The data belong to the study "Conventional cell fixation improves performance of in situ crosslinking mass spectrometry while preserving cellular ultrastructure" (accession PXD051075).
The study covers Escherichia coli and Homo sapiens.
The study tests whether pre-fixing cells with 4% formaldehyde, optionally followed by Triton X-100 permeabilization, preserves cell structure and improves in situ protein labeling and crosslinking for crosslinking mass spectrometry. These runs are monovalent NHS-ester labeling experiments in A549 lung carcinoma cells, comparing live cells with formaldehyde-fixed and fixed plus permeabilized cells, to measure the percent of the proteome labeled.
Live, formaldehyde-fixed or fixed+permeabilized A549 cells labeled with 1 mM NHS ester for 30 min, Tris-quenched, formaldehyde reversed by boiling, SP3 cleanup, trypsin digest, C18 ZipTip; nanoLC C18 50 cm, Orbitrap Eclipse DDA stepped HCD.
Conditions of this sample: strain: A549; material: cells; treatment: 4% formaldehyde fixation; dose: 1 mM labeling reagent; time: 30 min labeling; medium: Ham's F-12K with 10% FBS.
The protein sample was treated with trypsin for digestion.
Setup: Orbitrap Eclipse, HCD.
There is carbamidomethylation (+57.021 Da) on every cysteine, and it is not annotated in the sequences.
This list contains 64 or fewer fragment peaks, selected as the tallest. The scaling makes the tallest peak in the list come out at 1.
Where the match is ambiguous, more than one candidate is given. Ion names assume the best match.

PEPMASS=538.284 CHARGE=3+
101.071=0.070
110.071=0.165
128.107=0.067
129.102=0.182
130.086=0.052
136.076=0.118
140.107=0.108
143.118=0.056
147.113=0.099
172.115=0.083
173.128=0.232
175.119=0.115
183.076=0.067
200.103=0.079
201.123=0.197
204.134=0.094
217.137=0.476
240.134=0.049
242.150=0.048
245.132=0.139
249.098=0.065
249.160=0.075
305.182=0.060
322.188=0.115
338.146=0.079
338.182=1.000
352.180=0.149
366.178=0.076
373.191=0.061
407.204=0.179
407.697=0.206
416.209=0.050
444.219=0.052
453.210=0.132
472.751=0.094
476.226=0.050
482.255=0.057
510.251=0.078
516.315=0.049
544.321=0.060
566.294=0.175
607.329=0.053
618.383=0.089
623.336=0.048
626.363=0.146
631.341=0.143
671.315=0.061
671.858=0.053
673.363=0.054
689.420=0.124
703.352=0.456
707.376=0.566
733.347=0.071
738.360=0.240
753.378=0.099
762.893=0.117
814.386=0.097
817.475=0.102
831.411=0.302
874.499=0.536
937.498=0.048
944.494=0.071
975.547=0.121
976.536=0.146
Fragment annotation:
ion	m/z
y_1	175.12
y_4	544.32
y_5	673.36
y_10 2+	671.86
y_11 2+	707.38
b_2	200.10
y_12-NH3 2+	762.89
b_2-NH3	183.08
imm(Q)	101.07
Peptide: AQAEREAK[Propionyl]ELQQR
P(correct): 80%
Also possible: another sequence or form - 20%